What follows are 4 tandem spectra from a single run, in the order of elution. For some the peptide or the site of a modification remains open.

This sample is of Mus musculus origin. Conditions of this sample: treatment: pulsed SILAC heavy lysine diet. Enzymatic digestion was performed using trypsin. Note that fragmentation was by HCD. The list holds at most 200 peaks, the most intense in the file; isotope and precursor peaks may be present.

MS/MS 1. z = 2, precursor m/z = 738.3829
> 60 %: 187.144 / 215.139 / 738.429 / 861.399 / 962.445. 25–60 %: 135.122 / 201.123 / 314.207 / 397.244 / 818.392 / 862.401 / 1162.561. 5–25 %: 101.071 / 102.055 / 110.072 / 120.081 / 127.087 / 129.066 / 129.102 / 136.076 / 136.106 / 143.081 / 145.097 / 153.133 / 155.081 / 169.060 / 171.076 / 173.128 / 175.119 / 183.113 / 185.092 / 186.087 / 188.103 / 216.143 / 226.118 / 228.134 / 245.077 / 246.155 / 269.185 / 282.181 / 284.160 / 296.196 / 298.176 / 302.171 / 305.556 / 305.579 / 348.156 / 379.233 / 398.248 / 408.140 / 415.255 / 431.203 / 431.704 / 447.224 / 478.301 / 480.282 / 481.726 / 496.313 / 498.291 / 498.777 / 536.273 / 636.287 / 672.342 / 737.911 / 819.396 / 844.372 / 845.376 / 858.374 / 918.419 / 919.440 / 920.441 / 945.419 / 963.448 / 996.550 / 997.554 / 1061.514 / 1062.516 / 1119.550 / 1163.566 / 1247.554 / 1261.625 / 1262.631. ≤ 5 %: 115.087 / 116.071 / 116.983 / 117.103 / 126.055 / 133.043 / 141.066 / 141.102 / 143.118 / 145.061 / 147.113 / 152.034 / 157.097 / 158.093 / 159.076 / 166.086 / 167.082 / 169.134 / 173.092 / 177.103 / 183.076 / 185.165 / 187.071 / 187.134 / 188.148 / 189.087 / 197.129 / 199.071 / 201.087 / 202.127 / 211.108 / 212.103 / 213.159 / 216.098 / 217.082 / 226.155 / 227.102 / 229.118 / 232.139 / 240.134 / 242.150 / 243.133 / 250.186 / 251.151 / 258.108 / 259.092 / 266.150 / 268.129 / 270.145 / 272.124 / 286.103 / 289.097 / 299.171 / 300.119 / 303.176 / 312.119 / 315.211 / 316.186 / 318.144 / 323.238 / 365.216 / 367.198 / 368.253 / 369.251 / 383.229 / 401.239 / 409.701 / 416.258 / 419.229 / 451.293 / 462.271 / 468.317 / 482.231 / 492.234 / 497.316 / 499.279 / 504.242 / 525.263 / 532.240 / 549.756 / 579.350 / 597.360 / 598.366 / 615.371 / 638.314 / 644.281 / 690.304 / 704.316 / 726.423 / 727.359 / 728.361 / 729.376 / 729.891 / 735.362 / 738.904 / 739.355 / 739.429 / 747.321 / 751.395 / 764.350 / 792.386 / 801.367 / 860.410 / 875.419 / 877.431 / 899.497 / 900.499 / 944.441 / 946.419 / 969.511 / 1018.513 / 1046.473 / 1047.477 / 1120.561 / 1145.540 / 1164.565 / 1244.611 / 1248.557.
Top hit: TLVTVTPQGSC(cam)R(cit)R
Certainty: 90%
Alternative assignments: none found
Molecular formula: C60H106N20O21S
Intensity explained: 53%
Order taken from the database: T1-L2, G9-S10, C11-R12
Matched peaks: 101.071 -> immonium Q | 133.043 -> immonium C(cam) | 145.061 -> internal GS | 158.093 -> y1-NH3 | 173.128 -> internal VT-CO | 175.119 -> y1 | 183.113 -> internal VT-H2O | 185.165 -> internal LV-CO | 186.087 -> internal QG | 187.144 -> a2 | 188.148 -> a2 13C | 197.129 -> b2-H2O | 201.123 -> internal VT | 202.127 -> internal VT 13C | 213.159 -> internal LV | 215.139 -> b2 | 216.143 -> b2 13C | 226.118 -> internal PQ | 284.160 -> internal TVT-H2O | 296.196 -> b3-H2O | 298.176 -> internal VTP | 302.171 -> internal TVT | 303.176 -> internal TVT 13C | 314.207 -> b3 | 315.211 -> b3 13C | 397.244 -> b4-H2O | 398.248 -> b4-H2O 13C | 401.239 -> internal VTVT | 415.255 -> b4 | 416.258 -> b4 13C | 431.203 -> y7++ | 431.704 -> y7++ 13C | 481.726 -> y8++ | 482.231 -> y8++ 13C | 492.234 -> y3 | 496.313 -> b5-H2O | 497.316 -> b5-H2O 13C | 597.360 -> b6-H2O | 598.366 -> b6-H2O 13C | 615.371 -> b6 | 636.287 -> y5 | 729.376 -> prec-H2O++ | 747.321 -> y6-NH3 | 764.350 -> y6 | 844.372 -> y7-NH3 | 845.376 -> y7-NH3 13C | 861.399 -> y7 | 862.401 -> y7 13C | 944.441 -> y8-H2O | 945.419 -> y8-NH3 | 946.419 -> y8-NH3 13C | 962.445 -> y8 | 963.448 -> y8 13C | 1061.514 -> y9 | 1062.516 -> y9 13C | 1145.540 -> y10-NH3 | 1162.561 -> y10 | 1163.566 -> y10 13C | 1164.565 -> y10 13C2 | 1244.611 -> y11-NH3 | 1261.625 -> y11 | 1262.631 -> y11 13C

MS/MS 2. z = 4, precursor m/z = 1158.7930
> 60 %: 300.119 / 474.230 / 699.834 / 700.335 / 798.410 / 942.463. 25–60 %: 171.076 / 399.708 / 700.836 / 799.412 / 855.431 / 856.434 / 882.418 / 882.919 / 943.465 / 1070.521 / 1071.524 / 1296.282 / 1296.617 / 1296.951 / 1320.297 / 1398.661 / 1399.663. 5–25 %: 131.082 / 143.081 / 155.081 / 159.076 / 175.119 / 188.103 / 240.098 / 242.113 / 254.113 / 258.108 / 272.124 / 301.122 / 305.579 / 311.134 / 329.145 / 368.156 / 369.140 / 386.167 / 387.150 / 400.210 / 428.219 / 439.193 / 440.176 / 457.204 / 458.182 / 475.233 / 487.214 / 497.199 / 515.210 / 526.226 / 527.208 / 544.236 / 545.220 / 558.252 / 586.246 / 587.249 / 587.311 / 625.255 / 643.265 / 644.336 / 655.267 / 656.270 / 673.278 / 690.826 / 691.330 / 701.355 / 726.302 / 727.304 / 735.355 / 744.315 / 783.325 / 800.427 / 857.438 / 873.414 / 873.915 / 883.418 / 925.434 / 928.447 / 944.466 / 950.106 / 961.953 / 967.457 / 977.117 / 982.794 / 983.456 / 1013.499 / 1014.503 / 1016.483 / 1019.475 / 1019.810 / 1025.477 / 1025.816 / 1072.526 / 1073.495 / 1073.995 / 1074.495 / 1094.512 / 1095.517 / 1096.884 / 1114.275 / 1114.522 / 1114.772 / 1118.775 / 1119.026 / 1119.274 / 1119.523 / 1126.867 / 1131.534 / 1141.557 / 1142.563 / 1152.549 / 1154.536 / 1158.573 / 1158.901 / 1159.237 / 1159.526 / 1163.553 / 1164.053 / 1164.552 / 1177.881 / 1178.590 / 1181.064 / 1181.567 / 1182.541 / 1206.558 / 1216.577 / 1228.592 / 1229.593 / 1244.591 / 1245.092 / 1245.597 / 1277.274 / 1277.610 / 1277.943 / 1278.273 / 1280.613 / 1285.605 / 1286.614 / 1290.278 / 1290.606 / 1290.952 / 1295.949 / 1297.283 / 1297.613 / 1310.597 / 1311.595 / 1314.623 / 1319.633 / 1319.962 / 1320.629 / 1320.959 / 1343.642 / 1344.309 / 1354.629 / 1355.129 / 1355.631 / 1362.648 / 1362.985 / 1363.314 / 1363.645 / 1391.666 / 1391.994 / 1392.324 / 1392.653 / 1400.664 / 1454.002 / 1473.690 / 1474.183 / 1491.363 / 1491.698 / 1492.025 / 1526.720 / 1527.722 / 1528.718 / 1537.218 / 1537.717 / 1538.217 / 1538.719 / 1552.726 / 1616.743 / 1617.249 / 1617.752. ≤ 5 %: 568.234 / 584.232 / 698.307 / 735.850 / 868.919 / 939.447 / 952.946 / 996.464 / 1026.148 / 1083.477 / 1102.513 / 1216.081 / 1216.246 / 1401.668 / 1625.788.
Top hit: no peptide assigned

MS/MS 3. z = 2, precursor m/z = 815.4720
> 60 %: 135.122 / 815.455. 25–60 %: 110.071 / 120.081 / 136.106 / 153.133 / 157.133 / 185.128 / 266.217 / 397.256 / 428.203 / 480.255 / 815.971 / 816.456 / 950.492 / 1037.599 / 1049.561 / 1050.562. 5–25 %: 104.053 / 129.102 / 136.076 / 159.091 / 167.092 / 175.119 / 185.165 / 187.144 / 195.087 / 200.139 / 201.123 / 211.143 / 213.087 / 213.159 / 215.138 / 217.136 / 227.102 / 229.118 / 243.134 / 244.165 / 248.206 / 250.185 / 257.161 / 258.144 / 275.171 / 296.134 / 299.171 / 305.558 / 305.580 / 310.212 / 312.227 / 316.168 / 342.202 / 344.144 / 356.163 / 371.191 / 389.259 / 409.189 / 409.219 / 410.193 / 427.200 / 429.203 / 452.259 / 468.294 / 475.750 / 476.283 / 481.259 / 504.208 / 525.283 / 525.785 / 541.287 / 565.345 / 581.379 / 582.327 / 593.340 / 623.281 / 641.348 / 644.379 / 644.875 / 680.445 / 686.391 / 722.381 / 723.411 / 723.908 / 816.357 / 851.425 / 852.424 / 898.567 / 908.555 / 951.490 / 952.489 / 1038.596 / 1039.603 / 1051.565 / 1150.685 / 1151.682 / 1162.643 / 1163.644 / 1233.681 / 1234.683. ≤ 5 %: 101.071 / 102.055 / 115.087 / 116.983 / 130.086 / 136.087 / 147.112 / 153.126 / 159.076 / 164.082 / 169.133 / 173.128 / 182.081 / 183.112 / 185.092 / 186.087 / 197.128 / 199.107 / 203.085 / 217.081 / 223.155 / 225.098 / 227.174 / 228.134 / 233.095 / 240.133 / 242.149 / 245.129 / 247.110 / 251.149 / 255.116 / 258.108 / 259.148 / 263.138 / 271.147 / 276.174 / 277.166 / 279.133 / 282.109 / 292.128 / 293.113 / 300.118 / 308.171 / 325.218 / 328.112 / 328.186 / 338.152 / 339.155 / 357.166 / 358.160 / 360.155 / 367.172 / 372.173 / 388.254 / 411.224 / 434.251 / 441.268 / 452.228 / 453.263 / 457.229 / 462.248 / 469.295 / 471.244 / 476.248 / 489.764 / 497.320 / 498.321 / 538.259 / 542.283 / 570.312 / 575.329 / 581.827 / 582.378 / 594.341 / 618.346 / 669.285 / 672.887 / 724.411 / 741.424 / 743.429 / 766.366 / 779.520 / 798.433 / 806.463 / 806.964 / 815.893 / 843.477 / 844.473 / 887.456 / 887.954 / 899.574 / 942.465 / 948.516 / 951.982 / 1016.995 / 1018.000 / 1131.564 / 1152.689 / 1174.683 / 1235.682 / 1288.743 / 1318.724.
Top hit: ALTGHLEEVVLAMLK(+6)
Certainty: 99%
Alternative assignments: none found
Molecular formula: C67[13C]6H126N18O21S
Intensity explained: 58%
Order taken from the database: A1-L2
Matched peaks: 102.055 -> immonium E | 104.053 -> immonium M | 110.071 -> immonium H | 135.122 -> y1-H2O | 136.106 -> y1-NH3 | 153.133 -> y1 | 157.133 -> a2 | 159.076 -> internal TG | 167.092 -> internal GH-CO | 185.128 -> b2 | 185.165 -> internal VL-CO | 187.144 -> internal LT-CO | 195.087 -> internal GH | 197.128 -> internal LT-H2O | 201.123 -> internal EV-CO | 203.085 -> internal AM | 213.159 -> internal VL | 215.138 -> internal LT | 223.155 -> internal HL-CO | 229.118 -> internal EV | 243.134 -> internal LE | 248.206 -> y2-H2O | 251.149 -> internal HL | 266.217 -> y2 | 296.134 -> internal TGH | 308.171 -> internal GHL | 312.227 -> internal VVL | 316.168 -> internal LAM | 328.186 -> internal EVV | 358.160 -> internal EEV | 372.173 -> internal LEE | 397.256 -> y3 | 409.219 -> internal LTGH | 441.268 -> internal EVVL | 452.259 -> a5 | 453.263 -> a5 13C | 457.229 -> internal EEVV | 462.248 -> b5-H2O | 468.294 -> y4 | 469.295 -> y4 13C | 471.244 -> internal LEEV | 475.750 -> b9++ | 476.248 -> b9++ 13C | 480.255 -> b5 | 481.259 -> b5 13C | 525.283 -> b10++ | 525.785 -> b10++ 13C | 565.345 -> a6 | 575.329 -> b6-H2O | 581.379 -> y5 | 581.827 -> b11++ | 582.378 -> y5 13C | 593.340 -> b6 | 594.341 -> b6 13C | 644.379 -> y11++ | 644.875 -> y11++ 13C | 672.887 -> y12++ | 680.445 -> y6 | 722.381 -> b7 | 723.411 -> y13++ | 723.908 -> y13++ 13C | 724.411 -> y13++ 13C2 | 779.520 -> y7 | 806.463 -> prec-H2O++ | 806.964 -> prec-NH3++ | 851.425 -> b8 | 852.424 -> b8 13C | 908.555 -> y8 | 950.492 -> b9 | 951.490 -> b9 13C | 952.489 -> b9 13C2 | 1037.599 -> y9 | 1038.596 -> y9 13C | 1039.603 -> y9 13C2 | 1049.561 -> b10 | 1050.562 -> b10 13C | 1051.565 -> b10 13C2 | 1150.685 -> y10 | 1151.682 -> y10 13C | 1152.689 -> y10 13C2 | 1162.643 -> b11 | 1163.644 -> b11 13C | 1233.681 -> b12 | 1234.683 -> b12 13C | 1235.682 -> b12 13C2

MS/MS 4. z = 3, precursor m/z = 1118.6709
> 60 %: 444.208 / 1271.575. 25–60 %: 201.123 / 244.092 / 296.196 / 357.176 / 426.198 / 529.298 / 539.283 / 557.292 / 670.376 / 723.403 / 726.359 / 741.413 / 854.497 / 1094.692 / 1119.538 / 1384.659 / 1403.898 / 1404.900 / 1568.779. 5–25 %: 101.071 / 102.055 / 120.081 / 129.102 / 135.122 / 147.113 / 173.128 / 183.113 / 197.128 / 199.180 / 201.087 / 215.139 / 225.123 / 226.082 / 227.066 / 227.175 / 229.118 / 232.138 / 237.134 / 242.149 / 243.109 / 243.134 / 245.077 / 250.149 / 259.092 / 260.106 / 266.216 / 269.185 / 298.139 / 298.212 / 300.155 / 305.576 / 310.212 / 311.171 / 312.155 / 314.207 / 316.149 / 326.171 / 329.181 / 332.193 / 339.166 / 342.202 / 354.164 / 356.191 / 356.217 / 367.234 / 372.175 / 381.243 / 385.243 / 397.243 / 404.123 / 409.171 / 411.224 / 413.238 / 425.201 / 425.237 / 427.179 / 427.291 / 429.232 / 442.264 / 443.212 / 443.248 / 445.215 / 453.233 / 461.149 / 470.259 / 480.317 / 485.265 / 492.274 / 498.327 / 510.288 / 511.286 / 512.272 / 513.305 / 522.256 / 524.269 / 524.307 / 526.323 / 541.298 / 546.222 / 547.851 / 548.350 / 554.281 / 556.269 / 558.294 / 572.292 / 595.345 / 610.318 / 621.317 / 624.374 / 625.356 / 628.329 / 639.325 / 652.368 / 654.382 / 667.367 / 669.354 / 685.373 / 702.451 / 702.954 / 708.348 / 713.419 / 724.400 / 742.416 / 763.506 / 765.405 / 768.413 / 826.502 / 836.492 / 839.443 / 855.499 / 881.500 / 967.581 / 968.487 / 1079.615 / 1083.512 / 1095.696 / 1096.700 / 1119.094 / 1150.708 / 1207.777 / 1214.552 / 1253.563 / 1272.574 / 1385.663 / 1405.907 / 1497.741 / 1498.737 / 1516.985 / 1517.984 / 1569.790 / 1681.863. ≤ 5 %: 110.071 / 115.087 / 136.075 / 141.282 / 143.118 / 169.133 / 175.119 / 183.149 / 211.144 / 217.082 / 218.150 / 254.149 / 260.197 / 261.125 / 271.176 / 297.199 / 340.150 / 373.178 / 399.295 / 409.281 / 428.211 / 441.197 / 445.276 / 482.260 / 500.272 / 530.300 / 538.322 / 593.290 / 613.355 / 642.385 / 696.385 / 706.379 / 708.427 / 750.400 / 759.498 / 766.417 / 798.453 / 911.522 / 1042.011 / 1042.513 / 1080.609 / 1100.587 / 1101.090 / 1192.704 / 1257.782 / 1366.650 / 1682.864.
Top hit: LSLLEELTLAEN(deam)QLLRLPVLPPKLTLLNAK
Certainty: 45%
Alternative assignments: LSLLEELTLAENQ(deam)LLRLPVLPPKLTLLNAK - 10%; LSLLEELTLAENQLLRLPVLPPKLTLLNAK isolated at M+1 - 5%
A deamidated peptide is hard to tell from a heavier isotope of the unmodified one.
Matched peaks (first sequence): 101.071 -> immonium Q | 102.055 -> immonium E | 129.102 -> y1-H2O | 147.113 -> y1 | 173.128 -> a2 | 183.113 -> b2-H2O | 201.123 -> b2 | 218.150 -> y2 | 296.196 -> b3-H2O | 297.199 -> b3-H2O 13C | 314.207 -> b3 | 332.193 -> y3 | 399.295 -> a4 | 409.281 -> b4-H2O | 427.291 -> b4 | 445.276 -> y4 | 538.322 -> b5-H2O | 547.851 -> y10++ | 548.350 -> y10++ 13C | 642.385 -> y6-NH3 | 667.367 -> b6-H2O | 685.373 -> b6 | 702.451 -> y13++ | 702.954 -> y13++ 13C | 798.453 -> b7 | 881.500 -> b8-H2O | 1094.692 -> y10 | 1095.696 -> y10 13C | 1096.700 -> y10 13C2 | 1207.777 -> y11 | 1403.898 -> y13 | 1404.900 -> y13 13C | 1405.907 -> y13 13C2 | 1516.985 -> y14 | 1517.984 -> y14 13C